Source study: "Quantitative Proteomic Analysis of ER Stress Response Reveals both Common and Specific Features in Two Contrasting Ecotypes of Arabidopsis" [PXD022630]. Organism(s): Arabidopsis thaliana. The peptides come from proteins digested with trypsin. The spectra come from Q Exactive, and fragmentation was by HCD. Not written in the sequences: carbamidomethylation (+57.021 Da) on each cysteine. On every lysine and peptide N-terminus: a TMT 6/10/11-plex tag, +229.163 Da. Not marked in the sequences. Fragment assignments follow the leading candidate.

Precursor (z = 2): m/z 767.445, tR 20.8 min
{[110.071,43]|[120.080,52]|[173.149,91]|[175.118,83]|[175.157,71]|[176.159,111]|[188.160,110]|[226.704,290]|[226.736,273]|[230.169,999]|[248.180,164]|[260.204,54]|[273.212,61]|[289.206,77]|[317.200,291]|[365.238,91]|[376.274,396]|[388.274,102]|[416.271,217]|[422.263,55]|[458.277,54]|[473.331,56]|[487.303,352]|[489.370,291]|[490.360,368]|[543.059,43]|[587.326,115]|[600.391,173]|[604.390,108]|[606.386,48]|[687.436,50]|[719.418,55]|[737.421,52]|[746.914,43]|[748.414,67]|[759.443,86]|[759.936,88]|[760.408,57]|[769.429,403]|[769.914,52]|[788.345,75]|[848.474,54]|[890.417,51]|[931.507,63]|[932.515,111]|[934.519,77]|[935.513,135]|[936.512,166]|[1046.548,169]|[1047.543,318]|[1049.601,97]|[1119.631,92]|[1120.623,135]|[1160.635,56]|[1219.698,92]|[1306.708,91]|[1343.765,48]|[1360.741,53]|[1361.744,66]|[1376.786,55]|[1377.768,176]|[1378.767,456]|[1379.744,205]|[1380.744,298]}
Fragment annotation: 376.27 [y1 +K], 489.37 [y2 +L], 604.39 [y3 +D], 719.42 [y4 +D], 934.52 [y6 +SQ], 317.20 [b1 +S], 416.27 [b2 +V], 487.30 [b3 +A], 600.39 [b4 +L], 687.44 [b5 +S], 289.21 [a1], 388.27 [a2], 230.17 [cleaved tag]
Potential peptides:
1. SVALSQDDLK - 99%
Mods: only the fixed ones | Formula: C61[13C]8H118N14[15N]2O22 | Explained intensity: 34% | Backbone bonds with an ion: 9 of 9 | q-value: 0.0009 | Termini: one end was not made by the enzyme